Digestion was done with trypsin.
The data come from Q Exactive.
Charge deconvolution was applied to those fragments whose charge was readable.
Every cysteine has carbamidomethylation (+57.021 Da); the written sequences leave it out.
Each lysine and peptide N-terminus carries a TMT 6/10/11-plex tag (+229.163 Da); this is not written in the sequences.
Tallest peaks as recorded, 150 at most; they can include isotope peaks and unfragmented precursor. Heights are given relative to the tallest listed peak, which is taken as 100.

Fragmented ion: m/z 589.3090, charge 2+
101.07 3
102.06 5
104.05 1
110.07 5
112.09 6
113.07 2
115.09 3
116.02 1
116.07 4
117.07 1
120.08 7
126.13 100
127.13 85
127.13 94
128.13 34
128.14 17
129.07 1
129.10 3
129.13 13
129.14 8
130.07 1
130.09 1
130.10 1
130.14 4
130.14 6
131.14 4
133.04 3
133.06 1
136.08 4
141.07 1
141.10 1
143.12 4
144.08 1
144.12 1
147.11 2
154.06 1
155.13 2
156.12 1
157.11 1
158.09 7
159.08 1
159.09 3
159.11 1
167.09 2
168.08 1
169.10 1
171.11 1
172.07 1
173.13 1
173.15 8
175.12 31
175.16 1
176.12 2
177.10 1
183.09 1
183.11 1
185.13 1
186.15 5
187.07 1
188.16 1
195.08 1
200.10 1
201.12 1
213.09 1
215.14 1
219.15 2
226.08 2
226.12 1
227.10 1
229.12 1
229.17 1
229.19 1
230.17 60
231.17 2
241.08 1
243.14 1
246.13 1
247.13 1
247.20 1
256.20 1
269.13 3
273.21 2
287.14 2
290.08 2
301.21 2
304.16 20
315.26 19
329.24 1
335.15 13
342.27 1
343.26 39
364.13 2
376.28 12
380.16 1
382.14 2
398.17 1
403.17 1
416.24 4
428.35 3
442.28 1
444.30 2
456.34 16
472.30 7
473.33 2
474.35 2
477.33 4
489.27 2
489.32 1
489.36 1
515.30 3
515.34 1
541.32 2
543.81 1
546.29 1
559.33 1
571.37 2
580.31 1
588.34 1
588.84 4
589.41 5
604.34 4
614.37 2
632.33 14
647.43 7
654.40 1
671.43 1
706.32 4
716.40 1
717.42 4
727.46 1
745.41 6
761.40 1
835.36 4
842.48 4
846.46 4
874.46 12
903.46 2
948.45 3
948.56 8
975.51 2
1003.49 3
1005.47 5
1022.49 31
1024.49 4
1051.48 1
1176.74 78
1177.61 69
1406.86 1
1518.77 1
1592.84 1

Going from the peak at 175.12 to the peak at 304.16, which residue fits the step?
Here the gap is 129.04, a match for glutamate (E) with its residue mass of 129.04.

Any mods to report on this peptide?
Modifications to report: none.

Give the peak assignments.
175.12,y1 +R
304.16,y2 +E
546.29,y4 +IE
706.32,y5 +C
835.36,y6 +E
343.26,b1 +L
472.30,b2 +E
632.33,b3 +C
745.41,b4 +I
874.46,b5 +E
1003.49,b6 +E
157.11,y1-H2O
158.09,y1-NH3
287.14,y2-NH3
315.26,a1
444.30,a2
604.34,a3
717.42,a4
846.46,a5
975.51,a6
580.31,precursor-H2O^2
1177.61,precursor
403.17,int(ECI)
102.06,Imm-E
112.09,Imm-R-NH3
133.04,Imm-C(cam)
230.17,intact tag
126.13,reporter ion
127.13,reporter ion
127.13,reporter ion
128.13,reporter ion
128.14,reporter ion
129.13,reporter ion
129.14,reporter ion
130.14,reporter ion
130.14,reporter ion
131.14,reporter ion
176.12,y1 13C
231.17,intact tag 13C

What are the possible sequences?
  LECIEER - confident